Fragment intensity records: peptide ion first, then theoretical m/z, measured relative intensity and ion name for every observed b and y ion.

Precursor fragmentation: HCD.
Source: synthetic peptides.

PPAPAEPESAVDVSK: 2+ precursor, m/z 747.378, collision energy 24
[147.113,40](y1) [195.113,13](b2) [234.145,90](y2) [266.150,67](b3) [333.213,52](y3) [363.203,8](b4)
[434.240,9](b5) [448.240,26](y4) [466.240,19](y9^2) [563.282,59](b6) [614.806,55](y12^2) [650.325,37](y13^2)
[698.851,85](y14^2) [705.378,12](y7) [789.378,18](b8) [931.473,65](y9) [947.447,33](b10) [1046.515,23](b11)
[1161.542,67](b12) [1228.606,100](y12) [1260.611,34](b13) [1299.643,16](y13) [1347.643,18](b14)

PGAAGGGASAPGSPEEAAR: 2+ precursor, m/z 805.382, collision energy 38
[155.081,29](b2) [175.119,12](y1) [226.119,54](b3) [246.156,2](y2) [297.156,18](b4) [317.193,12](y3)
[354.177,5](b5) [411.199,4](b6) [446.236,11](y4) [457.222,4](y9^2) [468.220,7](b7) [492.741,1](y10^2)
[539.257,8](b8) [575.278,1](y5) [626.289,7](b9) [672.331,19](y6) [697.326,4](b10) [759.363,4](y7)
[816.385,8](y8) [913.437,100](y9) [938.433,1](b13) [984.474,20](y10) [1071.506,33](y11) [1142.544,10](y12)
[1199.565,13](y13) [1256.587,14](y14) [1313.608,27](y15) [1384.645,9](y16) [1455.682,2](y17) [1512.704,3](y18)

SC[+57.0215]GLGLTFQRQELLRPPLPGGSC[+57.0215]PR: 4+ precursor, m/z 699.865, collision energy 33
[175.119,5](y1) [248.070,17](b2) [272.172,2](y2) [305.091,19](b3) [365.669,3](y7^2) [418.175,1](b4)
[519.263,7](y10^2) [576.256,1](y5) [597.314,2](y11^2) [611.669,1](y16^3) [633.277,2](y6) [653.856,2](y12^2)
[654.355,3](y17^3) [703.378,5](y18^3) [710.398,6](y13^2) [730.330,8](y7) [737.060,25](y19^3) [760.076,1](b21^3)
[774.755,10](y20^3) [774.919,3](y14^2) [793.762,81](y21^3) [831.457,20](y22^3) [836.397,2](b8) [838.949,4](y15^2)
[843.414,1](y8) [850.464,100](y23^3) [940.467,2](y9) [1037.520,16](y10) [1054.563,2](y18^2) [1139.610,2](b21^2)

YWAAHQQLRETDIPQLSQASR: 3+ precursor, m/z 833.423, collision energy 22
[350.150,13](b2) [421.187,9](b3) [443.741,33](y8^2) [642.318,10](b10^2) [750.355,64](b12^2) [806.897,100](b13^2)
[886.474,55](y8) [935.492,12](y16^2) [999.558,13](y9) [1004.022,32](y17^2) [1039.541,28](y18^2) [1075.059,76](y19^2)

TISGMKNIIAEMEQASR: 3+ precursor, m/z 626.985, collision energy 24
[175.119,4](y1) [215.139,31](b2) [262.151,11](y2) [333.188,11](y3) [361.169,11](y6^2) [423.231,10](b8^2)
[461.247,14](y4) [479.773,5](b9^2) [515.292,13](b10^2) [579.813,18](b11^2) [590.289,41](y5) [618.328,10](b6)
[695.361,3](y12^2) [709.855,3](b13^2) [721.330,39](y6) [732.371,14](b7) [789.392,9](y14^2) [809.402,4](b15^2)
[832.908,100](y15^2) [845.455,51](b8) [850.372,26](y7) [921.409,77](y8) [958.539,16](b9) [1029.576,5](b10)
[1034.494,4](y9) [1158.619,11](b11)

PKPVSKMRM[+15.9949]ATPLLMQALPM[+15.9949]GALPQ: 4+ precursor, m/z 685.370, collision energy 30
[147.076,22](y1) [226.155,13](b2) [244.129,100](y2) [357.213,4](y3) [485.272,2](y5) [485.272,2](b13^3)
[522.967,5](b14^3) [566.647,2](b15^3) [609.333,6](b16^3) [622.336,2](b11^2) [633.012,4](b17^3) [670.707,2](b18^3)
[727.405,9](b13^2) [729.360,17](y7) [771.077,2](b21^3) [783.947,26](b14^2) [794.756,2](b22^3) [832.451,2](b23^3)
[842.444,4](y8) [849.467,9](b15^2) [913.481,8](y9) [913.496,8](b16^2) [949.015,19](b17^2) [1005.557,13](b18^2)
[1191.630,3](b22^2)